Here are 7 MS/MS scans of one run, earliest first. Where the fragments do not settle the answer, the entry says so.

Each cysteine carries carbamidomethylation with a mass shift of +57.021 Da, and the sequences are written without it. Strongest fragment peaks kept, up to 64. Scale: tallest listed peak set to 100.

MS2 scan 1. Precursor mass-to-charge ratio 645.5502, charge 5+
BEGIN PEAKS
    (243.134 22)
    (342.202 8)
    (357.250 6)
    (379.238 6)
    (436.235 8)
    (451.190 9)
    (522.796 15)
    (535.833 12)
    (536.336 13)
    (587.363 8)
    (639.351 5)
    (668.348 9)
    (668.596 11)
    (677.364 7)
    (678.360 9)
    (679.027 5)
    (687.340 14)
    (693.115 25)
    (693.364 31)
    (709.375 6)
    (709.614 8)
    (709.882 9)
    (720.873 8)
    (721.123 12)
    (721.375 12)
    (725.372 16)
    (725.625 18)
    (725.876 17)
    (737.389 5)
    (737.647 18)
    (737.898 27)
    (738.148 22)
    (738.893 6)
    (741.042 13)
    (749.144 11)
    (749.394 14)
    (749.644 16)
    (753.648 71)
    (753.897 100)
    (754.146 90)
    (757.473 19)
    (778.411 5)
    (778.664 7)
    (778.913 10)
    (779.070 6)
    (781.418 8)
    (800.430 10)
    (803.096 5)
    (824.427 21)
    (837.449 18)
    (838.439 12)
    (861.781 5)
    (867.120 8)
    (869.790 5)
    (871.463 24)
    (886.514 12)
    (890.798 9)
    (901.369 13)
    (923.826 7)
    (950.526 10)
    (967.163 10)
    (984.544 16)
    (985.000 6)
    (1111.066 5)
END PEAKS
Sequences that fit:
1. LVLEVAQHLGESTVRTIAM(ox)DGTEGLVRGQK	highly likely
Formula: C137H235N41O46S | Monoisotopic mass: 3222.7031 Da | From protein: ATP synthase F(1) complex catalytic subunit beta, mitochondrial (Atp5f1b, P56480) | Position in protein: 95-124 | Measured neutral mass: 3222.715 Da
Peak assignments:
BEGIN PEAKS
    (243.134 22) n/a
    (342.202 8) n/a
    (357.250 6) n/a
    (379.238 6) y7++
    (436.235 8) n/a
    (451.190 9) n/a
    (522.796 15) y10++
    (535.833 12) n/a
    (536.336 13) b5-H2O+
    (587.363 8) y5+
    (639.351 5) n/a
    (668.348 9) n/a
    (668.596 11) n/a
    (677.364 7) n/a
    (678.360 9) n/a
    (679.027 5) y19+++
    (687.340 14) n/a
    (693.115 25) n/a
    (693.364 31) n/a
    (709.375 6) n/a
    (709.614 8) n/a
    (709.882 9) n/a
    (720.873 8) n/a
    (721.123 12) n/a
    (721.375 12) n/a
    (725.372 16) n/a
    (725.625 18) n/a
    (725.876 17) n/a
    (737.389 5) n/a
    (737.647 18) n/a
    (737.898 27) n/a
    (738.148 22) n/a
    (738.893 6) n/a
    (741.042 13) y21+++
    (749.144 11) n/a
    (749.394 14) n/a
    (749.644 16) n/a
    (753.648 71) n/a
    (753.897 100) n/a
    (754.146 90) n/a
    (757.473 19) y7+
    (778.411 5) n/a
    (778.664 7) n/a
    (778.913 10) n/a
    (779.070 6) n/a
    (781.418 8) n/a
    (800.430 10) n/a
    (803.096 5) n/a
    (824.427 21) y23+++
    (837.449 18) n/a
    (838.439 12) n/a
    (861.781 5) n/a
    (867.120 8) y24+++
    (869.790 5) n/a
    (871.463 24) n/a
    (886.514 12) y8+
    (890.798 9) y25+++
    (901.369 13) n/a
    (923.826 7) y26+++
    (950.526 10) b18-H2O++
    (967.163 10) n/a
    (984.544 16) n/a
    (985.000 6) n/a
    (1111.066 5) y21++
END PEAKS

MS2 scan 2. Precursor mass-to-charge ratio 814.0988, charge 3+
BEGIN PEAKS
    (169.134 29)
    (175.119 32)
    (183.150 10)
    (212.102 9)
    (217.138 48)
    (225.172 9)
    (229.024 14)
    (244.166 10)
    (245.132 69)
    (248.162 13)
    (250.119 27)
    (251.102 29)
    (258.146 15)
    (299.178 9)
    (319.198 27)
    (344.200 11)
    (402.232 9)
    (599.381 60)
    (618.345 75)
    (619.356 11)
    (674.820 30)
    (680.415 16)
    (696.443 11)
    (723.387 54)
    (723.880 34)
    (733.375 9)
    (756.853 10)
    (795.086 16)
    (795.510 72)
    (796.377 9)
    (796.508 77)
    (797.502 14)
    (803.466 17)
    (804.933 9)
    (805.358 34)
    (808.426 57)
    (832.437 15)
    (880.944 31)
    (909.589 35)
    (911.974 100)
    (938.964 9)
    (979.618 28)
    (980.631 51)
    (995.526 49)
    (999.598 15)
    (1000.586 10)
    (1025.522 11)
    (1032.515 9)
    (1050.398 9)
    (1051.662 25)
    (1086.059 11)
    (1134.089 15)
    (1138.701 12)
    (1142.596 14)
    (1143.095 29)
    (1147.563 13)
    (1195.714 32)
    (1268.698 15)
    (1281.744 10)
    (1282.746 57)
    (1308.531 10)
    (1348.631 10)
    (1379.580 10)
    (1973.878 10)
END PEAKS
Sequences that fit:
1. RIPLAEWESRIQEVDAQMLR	highly likely
Formula: C106H174N32O32S | Monoisotopic mass: 2439.2693 Da | From protein: Cytochrome b-c1 complex subunit 1, mitochondrial (Uqcrc1, Q9CZ13) | Position in protein: 423-442 | Measured neutral mass: 2439.275 Da
Peak assignments:
BEGIN PEAKS
    (169.134 29) n/a
    (175.119 32) y1+
    (183.150 10) n/a
    (212.102 9) n/a
    (217.138 48) n/a
    (225.172 9) n/a
    (229.024 14) n/a
    (244.166 10) n/a
    (245.132 69) n/a
    (248.162 13) n/a
    (250.119 27) n/a
    (251.102 29) n/a
    (258.146 15) n/a
    (299.178 9) n/a
    (319.198 27) n/a
    (344.200 11) n/a
    (402.232 9) n/a
    (599.381 60) n/a
    (618.345 75) y5+
    (619.356 11) n/a
    (674.820 30) n/a
    (680.415 16) b6+
    (696.443 11) n/a
    (723.387 54) y12++
    (723.880 34) n/a
    (733.375 9) y6+
    (756.853 10) n/a
    (795.086 16) n/a
    (795.510 72) n/a
    (796.377 9) n/a
    (796.508 77) n/a
    (797.502 14) n/a
    (803.466 17) n/a
    (804.933 9) b13++
    (805.358 34) n/a
    (808.426 57) p-NH3+++
    (832.437 15) y7+
    (880.944 31) y14++
    (909.589 35) n/a
    (911.974 100) b15++
    (938.964 9) b16-NH3++
    (979.618 28) n/a
    (980.631 51) n/a
    (995.526 49) b8+
    (999.598 15) n/a
    (1000.586 10) n/a
    (1025.522 11) n/a
    (1032.515 9) n/a
    (1050.398 9) n/a
    (1051.662 25) n/a
    (1086.059 11) y18++
    (1134.089 15) y19-NH3++
    (1138.701 12) n/a
    (1142.596 14) y19++
    (1143.095 29) y19++ 13C
    (1147.563 13) n/a
    (1195.714 32) n/a
    (1268.698 15) n/a
    (1281.744 10) n/a
    (1282.746 57) n/a
    (1308.531 10) n/a
    (1348.631 10) n/a
    (1379.580 10) n/a
    (1973.878 10) n/a
END PEAKS

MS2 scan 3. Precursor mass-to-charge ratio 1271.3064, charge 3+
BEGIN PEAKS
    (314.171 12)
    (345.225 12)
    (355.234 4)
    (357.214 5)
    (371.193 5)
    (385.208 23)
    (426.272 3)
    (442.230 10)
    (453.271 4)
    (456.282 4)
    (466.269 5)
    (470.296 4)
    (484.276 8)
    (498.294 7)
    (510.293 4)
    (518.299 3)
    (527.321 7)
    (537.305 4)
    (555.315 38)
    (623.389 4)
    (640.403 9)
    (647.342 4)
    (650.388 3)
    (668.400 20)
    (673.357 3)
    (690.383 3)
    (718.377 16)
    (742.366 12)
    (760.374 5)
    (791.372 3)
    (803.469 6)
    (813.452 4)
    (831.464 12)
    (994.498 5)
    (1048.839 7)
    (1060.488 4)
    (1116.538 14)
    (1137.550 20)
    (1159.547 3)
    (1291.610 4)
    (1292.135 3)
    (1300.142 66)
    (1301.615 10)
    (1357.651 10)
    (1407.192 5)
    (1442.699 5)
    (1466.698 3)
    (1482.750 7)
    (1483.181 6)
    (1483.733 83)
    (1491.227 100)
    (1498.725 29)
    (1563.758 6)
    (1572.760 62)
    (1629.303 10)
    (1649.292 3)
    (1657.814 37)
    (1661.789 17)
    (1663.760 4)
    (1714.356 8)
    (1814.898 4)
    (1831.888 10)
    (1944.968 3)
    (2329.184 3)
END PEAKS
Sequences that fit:
1. AIAELGIYPAVDPLDSTSRIMDPNIVGNEHYDVAR	highly likely
Formula: C167H263N45O55S | Monoisotopic mass: 3810.8887 Da | From protein: ATP synthase F(1) complex catalytic subunit beta, mitochondrial (Atp5f1b, P56480) | Position in protein: 388-422 | Measured neutral mass: 3810.897 Da
Peak assignments:
BEGIN PEAKS
    (314.171 12) int IAE
    (345.225 12) y3+
    (355.234 4) n/a
    (357.214 5) a4+
    (371.193 5) int AELG
    (385.208 23) b4+
    (426.272 3) n/a
    (442.230 10) n/a
    (453.271 4) n/a
    (456.282 4) n/a
    (466.269 5) n/a
    (470.296 4) a5+
    (484.276 8) n/a
    (498.294 7) b5+
    (510.293 4) n/a
    (518.299 3) n/a
    (527.321 7) a6+
    (537.305 4) b6-H2O+
    (555.315 38) b6+
    (623.389 4) n/a
    (640.403 9) a7+
    (647.342 4) n/a
    (650.388 3) b7-H2O+
    (668.400 20) b7+
    (673.357 3) n/a
    (690.383 3) n/a
    (718.377 16) n/a
    (742.366 12) y13++
    (760.374 5) y6+
    (791.372 3) y14-NH3++
    (803.469 6) a8+
    (813.452 4) b8-H2O+
    (831.464 12) b8+
    (994.498 5) n/a
    (1048.839 7) n/a
    (1060.488 4) y9+
    (1116.538 14) n/a
    (1137.550 20) y20++
    (1159.547 3) y10+
    (1291.610 4) y23-NH3++
    (1292.135 3) n/a
    (1300.142 66) y23++
    (1301.615 10) n/a
    (1357.651 10) y24++
    (1407.192 5) y25++
    (1442.699 5) y26++
    (1466.698 3) y13-NH3+
    (1482.750 7) n/a
    (1483.181 6) n/a
    (1483.733 83) y13+
    (1491.227 100) y27++
    (1498.725 29) n/a
    (1563.758 6) y28-H2O++
    (1572.760 62) y28++
    (1629.303 10) y29++
    (1649.292 3) y30-NH3++
    (1657.814 37) y30++
    (1661.789 17) n/a
    (1663.760 4) n/a
    (1714.356 8) y31++
    (1814.898 4) n/a
    (1831.888 10) n/a
    (1944.968 3) n/a
    (2329.184 3) b22+
END PEAKS

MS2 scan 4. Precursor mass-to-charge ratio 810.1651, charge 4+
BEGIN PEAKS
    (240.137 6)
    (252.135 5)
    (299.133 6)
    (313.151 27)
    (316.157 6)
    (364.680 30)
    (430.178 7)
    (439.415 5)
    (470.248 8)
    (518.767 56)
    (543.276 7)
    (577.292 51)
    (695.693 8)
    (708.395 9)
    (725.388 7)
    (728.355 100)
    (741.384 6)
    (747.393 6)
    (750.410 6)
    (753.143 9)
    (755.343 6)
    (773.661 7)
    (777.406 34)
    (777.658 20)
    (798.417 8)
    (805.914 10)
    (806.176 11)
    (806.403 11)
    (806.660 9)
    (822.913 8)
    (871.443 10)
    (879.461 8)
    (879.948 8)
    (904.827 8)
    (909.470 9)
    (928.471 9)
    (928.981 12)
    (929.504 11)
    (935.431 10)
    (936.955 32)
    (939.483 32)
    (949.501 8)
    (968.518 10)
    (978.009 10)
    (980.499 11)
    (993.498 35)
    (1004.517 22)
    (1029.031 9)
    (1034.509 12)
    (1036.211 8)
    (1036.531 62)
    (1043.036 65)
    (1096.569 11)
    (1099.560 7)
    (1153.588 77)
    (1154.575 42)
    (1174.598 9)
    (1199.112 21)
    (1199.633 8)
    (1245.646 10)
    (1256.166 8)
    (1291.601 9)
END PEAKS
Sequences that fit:
1. MPYTNAVIHEVQRFADIVPTNLPHMTSR	highly likely
Formula: C143H225N41O41S2 | Monoisotopic mass: 3236.6223 Da | From protein: Cytochrome P450 2D26 (Cyp2d26, Q8CIM7) | Position in protein: 356-383 | Measured neutral mass: 3236.631 Da
Peak assignments:
BEGIN PEAKS
    (240.137 6) n/a
    (252.135 5) n/a
    (299.133 6) n/a
    (313.151 27) int PTN
    (316.157 6) y5++
    (364.680 30) y6++
    (430.178 7) n/a
    (439.415 5) n/a
    (470.248 8) n/a
    (518.767 56) n/a
    (543.276 7) n/a
    (577.292 51) y10++
    (695.693 8) b18+++
    (708.395 9) n/a
    (725.388 7) n/a
    (728.355 100) y6+
    (741.384 6) n/a
    (747.393 6) n/a
    (750.410 6) n/a
    (753.143 9) y26++++
    (755.343 6) n/a
    (773.661 7) n/a
    (777.406 34) y27++++
    (777.658 20) y27++++ 13C
    (798.417 8) n/a
    (805.914 10) p-NH3++++
    (806.176 11) n/a
    (806.403 11) n/a
    (806.660 9) n/a
    (822.913 8) n/a
    (871.443 10) n/a
    (879.461 8) b15++
    (879.948 8) n/a
    (904.827 8) n/a
    (909.470 9) n/a
    (928.471 9) n/a
    (928.981 12) n/a
    (929.504 11) n/a
    (935.431 10) n/a
    (936.955 32) b16++
    (939.483 32) n/a
    (949.501 8) y25+++
    (968.518 10) n/a
    (978.009 10) n/a
    (980.499 11) n/a
    (993.498 35) b17++
    (1004.517 22) n/a
    (1029.031 9) n/a
    (1034.509 12) b18-NH3++
    (1036.211 8) y27+++
    (1036.531 62) n/a
    (1043.036 65) b18++
    (1096.569 11) n/a
    (1099.560 7) n/a
    (1153.588 77) y10+
    (1154.575 42) n/a
    (1174.598 9) y20++
    (1199.112 21) b21++
    (1199.633 8) n/a
    (1245.646 10) n/a
    (1256.166 8) n/a
    (1291.601 9) n/a
END PEAKS

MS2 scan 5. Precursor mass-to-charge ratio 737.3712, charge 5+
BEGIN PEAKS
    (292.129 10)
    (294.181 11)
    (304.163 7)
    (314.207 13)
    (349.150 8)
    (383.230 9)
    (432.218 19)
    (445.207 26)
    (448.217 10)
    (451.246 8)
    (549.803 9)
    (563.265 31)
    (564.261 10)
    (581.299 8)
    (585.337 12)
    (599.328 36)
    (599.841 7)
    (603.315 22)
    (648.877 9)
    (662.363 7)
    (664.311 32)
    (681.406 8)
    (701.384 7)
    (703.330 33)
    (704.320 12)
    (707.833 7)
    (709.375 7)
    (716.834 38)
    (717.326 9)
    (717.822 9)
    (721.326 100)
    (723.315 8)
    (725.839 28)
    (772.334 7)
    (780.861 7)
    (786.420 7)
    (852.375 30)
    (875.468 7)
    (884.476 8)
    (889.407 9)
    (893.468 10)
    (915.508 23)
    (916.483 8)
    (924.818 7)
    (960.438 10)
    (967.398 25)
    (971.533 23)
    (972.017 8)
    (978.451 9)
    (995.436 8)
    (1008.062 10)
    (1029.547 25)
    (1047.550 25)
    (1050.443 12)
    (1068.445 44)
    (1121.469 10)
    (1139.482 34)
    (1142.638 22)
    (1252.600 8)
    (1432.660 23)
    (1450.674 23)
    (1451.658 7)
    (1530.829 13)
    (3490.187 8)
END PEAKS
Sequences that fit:
1. FTQAGSEVSALLGRIPSAVGYQPTLATDMGTMQER	highly likely
Formula: C158H256N44O53S2 | Monoisotopic mass: 3681.8131 Da | From protein: ATP synthase F(1) complex catalytic subunit beta, mitochondrial (Atp5f1b, P56480) | Position in protein: 311-345 | Measured neutral mass: 3681.820 Da
Peak assignments:
BEGIN PEAKS
    (292.129 10) int YQ
    (294.181 11) n/a
    (304.163 7) y2+
    (314.207 13) n/a
    (349.150 8) int GYQ
    (383.230 9) int PTLA
    (432.218 19) y3+
    (445.207 26) n/a
    (448.217 10) b4+
    (451.246 8) n/a
    (549.803 9) n/a
    (563.265 31) y4+
    (564.261 10) n/a
    (581.299 8) n/a
    (585.337 12) n/a
    (599.328 36) n/a
    (599.841 7) n/a
    (603.315 22) n/a
    (648.877 9) n/a
    (662.363 7) n/a
    (664.311 32) y5+
    (681.406 8) n/a
    (701.384 7) n/a
    (703.330 33) y6-H2O+
    (704.320 12) n/a
    (707.833 7) n/a
    (709.375 7) b14++
    (716.834 38) y13-H2O++
    (717.326 9) y13-NH3++
    (717.822 9) y13-NH3++ 13C
    (721.326 100) b7+
    (723.315 8) n/a
    (725.839 28) y13++
    (772.334 7) n/a
    (780.861 7) y14-H2O++
    (786.420 7) n/a
    (852.375 30) y7+
    (875.468 7) n/a
    (884.476 8) b18-H2O++
    (889.407 9) b9-H2O+
    (893.468 10) b18++
    (915.508 23) n/a
    (916.483 8) n/a
    (924.818 7) n/a
    (960.438 10) b10-H2O+
    (967.398 25) y8+
    (971.533 23) b20++
    (972.017 8) n/a
    (978.451 9) b10+
    (995.436 8) n/a
    (1008.062 10) n/a
    (1029.547 25) n/a
    (1047.550 25) n/a
    (1050.443 12) y9-H2O+
    (1068.445 44) y9+
    (1121.469 10) y10-H2O+
    (1139.482 34) y10+
    (1142.638 22) n/a
    (1252.600 8) n/a
    (1432.660 23) y13-H2O+
    (1450.674 23) y13+
    (1451.658 7) n/a
    (1530.829 13) b15+
    (3490.187 8) n/a
END PEAKS

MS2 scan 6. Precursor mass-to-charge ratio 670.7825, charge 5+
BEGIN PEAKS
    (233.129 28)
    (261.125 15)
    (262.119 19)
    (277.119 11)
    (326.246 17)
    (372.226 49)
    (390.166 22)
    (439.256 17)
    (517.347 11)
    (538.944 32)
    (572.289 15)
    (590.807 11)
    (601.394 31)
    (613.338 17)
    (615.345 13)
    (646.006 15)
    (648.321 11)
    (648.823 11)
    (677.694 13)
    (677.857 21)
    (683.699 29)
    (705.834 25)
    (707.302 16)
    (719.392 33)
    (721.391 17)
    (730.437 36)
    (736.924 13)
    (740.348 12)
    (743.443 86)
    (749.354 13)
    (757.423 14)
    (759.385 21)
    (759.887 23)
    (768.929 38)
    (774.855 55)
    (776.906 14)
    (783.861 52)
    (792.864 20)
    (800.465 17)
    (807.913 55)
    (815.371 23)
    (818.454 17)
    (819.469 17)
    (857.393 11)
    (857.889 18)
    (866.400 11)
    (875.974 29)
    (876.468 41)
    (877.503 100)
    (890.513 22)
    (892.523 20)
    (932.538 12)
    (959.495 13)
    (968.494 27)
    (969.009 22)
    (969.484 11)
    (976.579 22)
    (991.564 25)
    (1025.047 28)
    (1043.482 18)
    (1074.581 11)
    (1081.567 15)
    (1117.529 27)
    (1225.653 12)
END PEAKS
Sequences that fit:
1. LVIPSELGYGERGAPPKIPGGATLVFEVELLK	about even
Measured neutral mass: 3348.876 Da
Peak assignments:
BEGIN PEAKS
    (233.129 28) n/a
    (261.125 15) n/a
    (262.119 19) n/a
    (277.119 11) n/a
    (326.246 17) b3+
    (372.226 49) n/a
    (390.166 22) n/a
    (439.256 17) y7++
    (517.347 11) n/a
    (538.944 32) n/a
    (572.289 15) n/a
    (590.807 11) n/a
    (601.394 31) y5+
    (613.338 17) n/a
    (615.345 13) n/a
    (646.006 15) n/a
    (648.321 11) n/a
    (648.823 11) n/a
    (677.694 13) n/a
    (677.857 21) b13-NH3++
    (683.699 29) n/a
    (705.834 25) n/a
    (707.302 16) n/a
    (719.392 33) n/a
    (721.391 17) n/a
    (730.437 36) y6+
    (736.924 13) y14++
    (740.348 12) n/a
    (743.443 86) n/a
    (749.354 13) n/a
    (757.423 14) n/a
    (759.385 21) n/a
    (759.887 23) n/a
    (768.929 38) n/a
    (774.855 55) n/a
    (776.906 14) n/a
    (783.861 52) n/a
    (792.864 20) n/a
    (800.465 17) n/a
    (807.913 55) n/a
    (815.371 23) n/a
    (818.454 17) n/a
    (819.469 17) n/a
    (857.393 11) n/a
    (857.889 18) n/a
    (866.400 11) n/a
    (875.974 29) n/a
    (876.468 41) n/a
    (877.503 100) y7+
    (890.513 22) n/a
    (892.523 20) n/a
    (932.538 12) n/a
    (959.495 13) n/a
    (968.494 27) n/a
    (969.009 22) n/a
    (969.484 11) n/a
    (976.579 22) y8+
    (991.564 25) n/a
    (1025.047 28) n/a
    (1043.482 18) n/a
    (1074.581 11) n/a
    (1081.567 15) n/a
    (1117.529 27) n/a
    (1225.653 12) n/a
END PEAKS

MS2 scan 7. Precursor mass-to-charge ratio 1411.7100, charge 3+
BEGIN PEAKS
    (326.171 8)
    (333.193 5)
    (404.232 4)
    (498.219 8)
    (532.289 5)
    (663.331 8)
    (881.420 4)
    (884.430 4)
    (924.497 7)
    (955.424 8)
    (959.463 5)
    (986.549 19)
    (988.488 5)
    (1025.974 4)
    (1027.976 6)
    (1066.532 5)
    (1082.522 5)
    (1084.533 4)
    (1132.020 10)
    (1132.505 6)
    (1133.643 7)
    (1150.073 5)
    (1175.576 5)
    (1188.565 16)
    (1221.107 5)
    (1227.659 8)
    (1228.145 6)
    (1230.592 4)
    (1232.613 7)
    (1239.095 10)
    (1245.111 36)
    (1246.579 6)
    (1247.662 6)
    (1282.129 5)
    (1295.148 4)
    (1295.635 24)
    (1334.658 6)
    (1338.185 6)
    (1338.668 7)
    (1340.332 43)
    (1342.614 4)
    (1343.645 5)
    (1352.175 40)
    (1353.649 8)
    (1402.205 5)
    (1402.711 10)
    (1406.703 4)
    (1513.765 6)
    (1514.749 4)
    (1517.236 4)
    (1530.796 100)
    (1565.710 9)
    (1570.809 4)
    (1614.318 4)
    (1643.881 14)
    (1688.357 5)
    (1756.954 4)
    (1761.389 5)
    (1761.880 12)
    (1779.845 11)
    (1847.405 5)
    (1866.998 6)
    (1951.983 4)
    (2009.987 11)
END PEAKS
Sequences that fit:
1. TIPIDGDFFSYTRHEPVGVCGQIIPWNFPLLMQAWK	highly likely
Formula: C199H290N48O51S2 | Monoisotopic mass: 4232.1016 Da | From protein: Aldehyde dehydrogenase, mitochondrial (Aldh2, P47738) | Position in protein: 162-197 | Measured neutral mass: 4232.108 Da
Peak assignments:
BEGIN PEAKS
    (326.171 8) int PID
    (333.193 5) y2+
    (404.232 4) y3+
    (498.219 8) int PIDGD
    (532.289 5) y4+
    (663.331 8) y5+
    (881.420 4) b15-H2O++
    (884.430 4) n/a
    (924.497 7) n/a
    (955.424 8) n/a
    (959.463 5) n/a
    (986.549 19) y8+
    (988.488 5) b17++
    (1025.974 4) n/a
    (1027.976 6) n/a
    (1066.532 5) b19++
    (1082.522 5) n/a
    (1084.533 4) n/a
    (1132.020 10) n/a
    (1132.505 6) n/a
    (1133.643 7) n/a
    (1150.073 5) n/a
    (1175.576 5) n/a
    (1188.565 16) n/a
    (1221.107 5) n/a
    (1227.659 8) y21++
    (1228.145 6) n/a
    (1230.592 4) b22-NH3++
    (1232.613 7) n/a
    (1239.095 10) b22++
    (1245.111 36) n/a
    (1246.579 6) n/a
    (1247.662 6) y10+
    (1282.129 5) n/a
    (1295.148 4) n/a
    (1295.635 24) b23++
    (1334.658 6) n/a
    (1338.185 6) n/a
    (1338.668 7) n/a
    (1340.332 43) y34+++
    (1342.614 4) n/a
    (1343.645 5) b24-NH3++
    (1352.175 40) b24++
    (1353.649 8) n/a
    (1402.205 5) n/a
    (1402.711 10) n/a
    (1406.703 4) n/a
    (1513.765 6) y12-NH3+
    (1514.749 4) n/a
    (1517.236 4) n/a
    (1530.796 100) y12+
    (1565.710 9) n/a
    (1570.809 4) y26++
    (1614.318 4) y27++
    (1643.881 14) y13+
    (1688.357 5) n/a
    (1756.954 4) y14+
    (1761.389 5) y29++
    (1761.880 12) y29++ 13C
    (1779.845 11) b15+
    (1847.405 5) y31++
    (1866.998 6) n/a
    (1951.983 4) n/a
    (2009.987 11) y34++
END PEAKS

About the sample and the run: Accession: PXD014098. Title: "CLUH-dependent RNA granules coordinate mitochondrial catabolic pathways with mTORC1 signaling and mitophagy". Derived from Mus musculus. enzyme=trypsin. Acquired on Q Exactive with HCD.